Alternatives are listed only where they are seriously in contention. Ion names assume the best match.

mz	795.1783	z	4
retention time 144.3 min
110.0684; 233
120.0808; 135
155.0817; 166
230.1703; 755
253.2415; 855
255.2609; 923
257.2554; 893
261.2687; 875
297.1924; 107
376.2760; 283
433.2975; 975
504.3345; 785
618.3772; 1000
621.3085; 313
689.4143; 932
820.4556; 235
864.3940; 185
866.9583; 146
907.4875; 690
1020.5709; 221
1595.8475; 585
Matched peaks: 376.2760 = y1 +K[+229.1629]; 433.2975 = y2 +G; 504.3345 = y3 +A; 618.3772 = y4 +N; 689.4143 = y5 +A; 820.4556 = y6 +M; 907.4875 = y7 +S; 1020.5709 = y8 +L; 621.3085 = b3 +[+229.1629]-FED; 864.3940 = b5 +EN; 1595.8475 = b9; 866.9583 = b10 2+ +H; 155.0817 = int(GP); 120.0808 = imm. F; 230.1703 = whole tag
Best candidate: [+229.1629]-FEDENFK[+229.1629]LNHTGPGILSMANAGK[+229.1629] - 0.99
Chemical formula: C133[13C]12H228N33[15N]3O41S
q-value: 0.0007
Source protein: Peptidyl-prolyl cis-trans isomerase (MGAL_10B026660, A0A8B6BIH5)
Protein positions: 97-119
Protein's organism: Mytilus galloprovincialis
Precursor neutral mass: 3176.684 Da

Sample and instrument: Sampled organism(s): Mytilus galloprovincialis. Sample details: run type: fraction series; material: gills; mixed conditions: control, solvent control (acetone) and TDCPP 10 µg/L at 7 and 28 days; extract: high pH reversed-phase peptide fraction; fraction: fraction 7. enzyme=trypsin. Data were collected on LTQ Orbitrap Elite.